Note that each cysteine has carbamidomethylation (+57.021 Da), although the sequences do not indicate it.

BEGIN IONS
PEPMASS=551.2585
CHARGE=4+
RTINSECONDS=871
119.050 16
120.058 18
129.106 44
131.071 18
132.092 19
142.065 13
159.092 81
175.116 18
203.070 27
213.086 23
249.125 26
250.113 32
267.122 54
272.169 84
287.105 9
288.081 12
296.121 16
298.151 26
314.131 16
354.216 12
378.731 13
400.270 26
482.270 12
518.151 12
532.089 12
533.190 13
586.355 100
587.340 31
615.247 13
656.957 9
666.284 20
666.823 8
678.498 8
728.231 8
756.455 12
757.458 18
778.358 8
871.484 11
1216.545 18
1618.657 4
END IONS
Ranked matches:
1. DKKPDTWDDDDDGIWKPR - highly likely
Chemical formula: C96H140N26O34 | Bonds covered: 7 of 17 | Residues the ladder does not order: D1-D8, G13-I14
Peak assignments: 159.092 = immonium W; 175.116 = y1; 213.086 = internal PD; 272.169 = y2; 288.081 = internal DDG; 354.216 = b3-H2O; 378.731 = y6²⁺; 400.270 = y3; 586.355 = y4; 615.247 = internal PDTWD; 666.284 = b11²⁺; 756.455 = y6; 871.484 = y7; 1216.545 = y10

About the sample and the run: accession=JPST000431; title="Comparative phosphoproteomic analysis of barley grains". Recorded for this sample: organism: Hordeum vulgare; material: seed embryo; extract: phosphopeptide enrichment (HAMMOC). Digested with trypsin. Data acquired on TripleTOF 5600.